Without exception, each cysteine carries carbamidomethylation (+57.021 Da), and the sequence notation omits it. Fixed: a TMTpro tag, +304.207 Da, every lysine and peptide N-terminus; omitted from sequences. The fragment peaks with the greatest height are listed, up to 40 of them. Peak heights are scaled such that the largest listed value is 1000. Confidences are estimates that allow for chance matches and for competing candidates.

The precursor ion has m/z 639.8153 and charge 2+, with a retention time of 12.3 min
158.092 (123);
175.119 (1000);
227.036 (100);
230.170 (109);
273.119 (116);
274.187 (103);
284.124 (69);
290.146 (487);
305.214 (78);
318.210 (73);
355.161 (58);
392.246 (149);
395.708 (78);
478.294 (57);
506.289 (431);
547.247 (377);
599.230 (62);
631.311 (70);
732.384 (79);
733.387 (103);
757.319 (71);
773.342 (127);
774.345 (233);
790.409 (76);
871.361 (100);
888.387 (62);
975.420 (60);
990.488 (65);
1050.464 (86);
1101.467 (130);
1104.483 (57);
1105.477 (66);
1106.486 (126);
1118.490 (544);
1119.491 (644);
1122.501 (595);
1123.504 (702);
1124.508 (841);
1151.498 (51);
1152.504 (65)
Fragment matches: y1 +R 175.119, y2 +D 290.146, y5 +GAE 547.247, y7 +PE 773.342, b1 +S 392.246, b2 +N 506.289, b4 +PE 732.384, y1-17 158.092, y2-17 273.119, a2 478.294, int(PEG) 284.124, int(PEGA) 355.161, int(PEGAED) 599.230, cleaved tag 305.214
Proposed peptides:
  SNPEGAEDR (near certain, 99%)
Mods: only the fixed ones; Error: -0.9 ppm; Explained intensity: 38%; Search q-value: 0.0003; Observed mass: 1277.616 Da; Residues the ladder does not order: P3-E4, G5-E7

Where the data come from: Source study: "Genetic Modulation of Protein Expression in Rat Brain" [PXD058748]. Material from Rattus norvegicus was analysed. Sample details: material: whole brain. The proteins were cleaved with trypsin. Acquisition details: instrument Orbitrap Fusion, fragmentation HCD.